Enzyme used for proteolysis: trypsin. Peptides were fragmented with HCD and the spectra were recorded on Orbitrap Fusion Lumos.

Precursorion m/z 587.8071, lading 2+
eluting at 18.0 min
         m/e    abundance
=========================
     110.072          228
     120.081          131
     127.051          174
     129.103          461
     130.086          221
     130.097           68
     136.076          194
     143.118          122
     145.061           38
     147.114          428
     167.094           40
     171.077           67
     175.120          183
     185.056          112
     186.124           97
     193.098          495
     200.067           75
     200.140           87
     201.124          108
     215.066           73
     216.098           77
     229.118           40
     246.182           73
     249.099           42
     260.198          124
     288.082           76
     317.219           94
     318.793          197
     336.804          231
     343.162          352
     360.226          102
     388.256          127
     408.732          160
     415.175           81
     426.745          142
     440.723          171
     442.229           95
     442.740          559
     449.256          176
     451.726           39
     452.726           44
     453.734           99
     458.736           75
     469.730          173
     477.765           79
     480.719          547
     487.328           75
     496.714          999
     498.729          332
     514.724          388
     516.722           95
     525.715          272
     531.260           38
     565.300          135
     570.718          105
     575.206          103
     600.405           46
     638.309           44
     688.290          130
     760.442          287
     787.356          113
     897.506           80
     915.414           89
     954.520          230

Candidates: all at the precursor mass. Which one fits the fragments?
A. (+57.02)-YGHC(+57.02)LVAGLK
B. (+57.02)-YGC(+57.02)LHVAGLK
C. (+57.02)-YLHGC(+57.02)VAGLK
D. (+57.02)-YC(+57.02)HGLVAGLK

A

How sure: probable
Peak annotations: 147.114 [y1] | 260.198 [y2] | 317.219 [y3] | 388.256 [y4] | 487.328 [y5] | 600.405 [y6] | 760.442 [y7] | 897.506 [y8] | 449.256 [y8²⁺] | 954.520 [y9] | 477.765 [y9²⁺] | 415.175 [b3] | 575.206 [b4] | 688.290 [b5] | 787.356 [b6] | 915.414 [b8] | 129.103 [y1-H2O] | 130.086 [y1-NH3] | 193.098 [a1] | 110.072 [immonium H] | 136.076 [immonium Y]